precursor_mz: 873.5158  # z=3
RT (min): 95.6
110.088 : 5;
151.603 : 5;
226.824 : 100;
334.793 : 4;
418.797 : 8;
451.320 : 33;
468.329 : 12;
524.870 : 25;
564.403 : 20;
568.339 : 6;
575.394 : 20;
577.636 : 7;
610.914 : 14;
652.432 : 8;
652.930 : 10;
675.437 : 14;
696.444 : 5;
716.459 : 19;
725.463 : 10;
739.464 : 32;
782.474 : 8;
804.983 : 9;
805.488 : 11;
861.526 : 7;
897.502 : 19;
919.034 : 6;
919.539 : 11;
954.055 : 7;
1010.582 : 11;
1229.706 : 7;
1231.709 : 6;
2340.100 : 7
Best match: [+304.2071]-K[+304.2071]VVITAT[+27.9949]QMLDSMIK[+304.2071]
Posterior probability: 90%
Also possible: none found
Modified residues: a TMTpro tag on the N-terminus, a TMTpro tag on K1, formylation on T7 and a TMTpro tag on K15; Calculated monoisotopic mass: 2617.5369 Da; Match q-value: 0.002; Precursor neutral mass: 2617.526 Da
Peaks accounted for: 451.320: y1+; 564.403: y2+; 782.474: y4+; 897.502: y5+; 1010.582: y6+; 418.797: b2++; 468.329: b3++; 524.870: b4++; 575.394: b5++; 610.914: b6++; 675.437: b7++; 739.464: b8++; 804.983: b9++; 861.526: b10++; 919.034: b11++; 805.488: b9++ iso1; 919.539: b11++ iso1

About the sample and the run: Digestion enzyme: trypsin. Acquired on Orbitrap Fusion Lumos.